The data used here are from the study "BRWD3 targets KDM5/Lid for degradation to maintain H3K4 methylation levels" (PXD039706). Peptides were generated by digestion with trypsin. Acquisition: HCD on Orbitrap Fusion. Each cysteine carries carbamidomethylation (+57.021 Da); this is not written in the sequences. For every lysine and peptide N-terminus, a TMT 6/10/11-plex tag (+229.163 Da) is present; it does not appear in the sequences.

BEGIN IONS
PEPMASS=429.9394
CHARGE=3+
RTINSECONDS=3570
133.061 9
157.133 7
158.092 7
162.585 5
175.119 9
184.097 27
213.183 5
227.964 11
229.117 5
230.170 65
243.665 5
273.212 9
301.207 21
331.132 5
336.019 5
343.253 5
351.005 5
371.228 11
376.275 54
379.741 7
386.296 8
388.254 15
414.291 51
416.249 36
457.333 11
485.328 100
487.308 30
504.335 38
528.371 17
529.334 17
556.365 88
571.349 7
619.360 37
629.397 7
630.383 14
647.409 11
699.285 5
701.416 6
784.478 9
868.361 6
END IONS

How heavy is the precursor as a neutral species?
Applying (m/z − 1.00728) × 3 yields 1286.796 Da.

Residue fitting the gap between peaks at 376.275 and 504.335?
The distance between the peaks is 128.060, which fits the residue mass of glutamine (Q), 128.059.

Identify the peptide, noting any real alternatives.
ALAALDQK
Posterior probability: 0.99

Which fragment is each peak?
y1	376.275
y2	504.335
y3	619.360
b1	301.207
b2	414.291
b3	485.328
b4	556.365
b6	784.478
y2-NH3	487.308
a1	273.212
a2	386.296
a3	457.333
a4	528.371
int. LD	229.117
cleaved tag	230.170

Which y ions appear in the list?
y1, y2 and y3.

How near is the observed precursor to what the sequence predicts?
Calculated m/z 429.9394 implies an error of 0.0 ppm.